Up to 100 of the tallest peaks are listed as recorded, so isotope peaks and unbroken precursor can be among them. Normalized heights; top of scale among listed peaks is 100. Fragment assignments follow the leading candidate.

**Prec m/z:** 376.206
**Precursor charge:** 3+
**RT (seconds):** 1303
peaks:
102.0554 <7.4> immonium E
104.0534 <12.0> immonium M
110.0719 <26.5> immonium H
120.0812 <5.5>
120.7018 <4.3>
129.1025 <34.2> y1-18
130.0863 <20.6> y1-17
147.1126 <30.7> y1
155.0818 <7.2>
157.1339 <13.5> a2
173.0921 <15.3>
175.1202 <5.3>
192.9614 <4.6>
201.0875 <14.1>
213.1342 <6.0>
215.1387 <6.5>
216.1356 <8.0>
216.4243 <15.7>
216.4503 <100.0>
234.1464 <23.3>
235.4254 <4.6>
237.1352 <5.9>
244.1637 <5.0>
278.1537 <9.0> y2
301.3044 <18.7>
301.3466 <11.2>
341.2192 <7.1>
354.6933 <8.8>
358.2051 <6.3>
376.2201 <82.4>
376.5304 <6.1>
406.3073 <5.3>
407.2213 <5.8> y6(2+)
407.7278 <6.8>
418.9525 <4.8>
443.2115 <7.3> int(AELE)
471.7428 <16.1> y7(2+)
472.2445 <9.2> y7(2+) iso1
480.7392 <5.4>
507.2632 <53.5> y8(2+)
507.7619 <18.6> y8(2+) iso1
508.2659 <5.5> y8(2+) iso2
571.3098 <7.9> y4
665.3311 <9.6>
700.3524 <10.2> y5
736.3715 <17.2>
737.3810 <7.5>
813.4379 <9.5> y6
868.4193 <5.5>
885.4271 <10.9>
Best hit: IAELERHMK
Confidence in the match: very high, 99%
Formula: C48H83N15O14S | Monoisotopic mass: 1125.5965 Da | Share of listed intensity explained: 40% | Bond coverage: 7 of 8 | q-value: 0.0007 | From protein: Isoform 3 of ERC protein 2 (Erc2, Q6PH08-3) | Protein's organism: Mus musculus | Measured neutral mass: 1125.596 Da | Order not shown by the fragments: R6-H7

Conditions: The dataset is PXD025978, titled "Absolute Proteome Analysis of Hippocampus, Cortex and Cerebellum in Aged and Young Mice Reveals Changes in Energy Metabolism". The sample material stems from Mus musculus. Sample conditions: strain: C57BL/10J; extract: SDS lysate, MED FASP LysC and trypsin digest. The enzyme used for digestion was trypsin. Acquired on Q Exactive HF with HCD.